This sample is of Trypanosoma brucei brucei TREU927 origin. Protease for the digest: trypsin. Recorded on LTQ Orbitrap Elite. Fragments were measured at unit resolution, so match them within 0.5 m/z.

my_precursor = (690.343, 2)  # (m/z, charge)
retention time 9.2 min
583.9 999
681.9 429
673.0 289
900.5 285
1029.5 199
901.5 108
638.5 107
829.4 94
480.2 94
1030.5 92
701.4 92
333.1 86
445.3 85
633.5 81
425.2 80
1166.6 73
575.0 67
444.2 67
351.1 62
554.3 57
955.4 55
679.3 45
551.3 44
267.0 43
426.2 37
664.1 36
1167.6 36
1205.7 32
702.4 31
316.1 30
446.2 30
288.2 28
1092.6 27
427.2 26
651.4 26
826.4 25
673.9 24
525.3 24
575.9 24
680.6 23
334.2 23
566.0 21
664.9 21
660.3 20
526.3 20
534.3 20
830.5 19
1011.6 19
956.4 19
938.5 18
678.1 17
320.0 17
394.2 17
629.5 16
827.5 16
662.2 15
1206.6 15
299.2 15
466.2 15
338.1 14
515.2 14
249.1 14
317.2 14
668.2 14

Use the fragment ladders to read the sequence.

For precursor m/z 690.343 and charge 2+: neutral mass 1378.671 Da.

Stepping through the y ions from the C-terminus, beginning from water plus a proton (19.018):
y2 288.2: +269.2 = perhaps L/I + R (order unknown)
y3 425.2: +137.0 = H
y4 554.3: +129.1 = E
y5 701.4: +147.1 = F
y6 829.4: +128.0 = K/Q
y7 900.5: +71.1 = A
y8 1029.5: +129.0 = E
y9 1166.6: +137.1 = H
Subtracting the last y ion from MH+: 213.1 = perhaps G + R, or N + V (order unknown)

In the b series, reading runs from the N-terminus and begins at a proton (1.007):
b(n) 480.2: +479.2 = an open gap
b(n) 551.3: +71.1 = A
b(n) 679.3: +128.0 = K/Q
b(n) 826.4: +147.1 = F
b(n) 955.4: +129.0 = E
b(n) 1092.6: +137.2 = H
b(n) 1205.7: +113.1 = L/I
Interval from the last b ion to the full peptide (MH+ less H2O): 156.0 = R

These steps get as far as {213.1}HEA(K/Q)FEHLR, leaving the gaps open. Read L as L or I.

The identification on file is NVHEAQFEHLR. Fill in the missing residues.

- NV: calculated 213.111, observed 213.1
Calculated mass 1378.674 Da; observed 1378.671 Da.

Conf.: firm, 99%
Fragment assignments:
y_2: 288.2
b_3-H2O: 333.1
y_3: 425.2
b_4: 480.2
b_5-NH3: 534.3
b_5: 551.3
y_4: 554.3
y_9 2+: 583.9
y_10 2+: 633.5
b_6: 679.3
y_5: 701.4
y_5 M+1: 702.4
b_7: 826.4
b_7 M+1: 827.5
y_6: 829.4
y_6 M+1: 830.5
y_7: 900.5
y_7 M+1: 901.5
b_8: 955.4
b_8 M+1: 956.4
y_8: 1029.5
y_8 M+1: 1030.5
b_9: 1092.6
y_9: 1166.6
y_9 M+1: 1167.6
b_10: 1205.7
b_10 M+1: 1206.6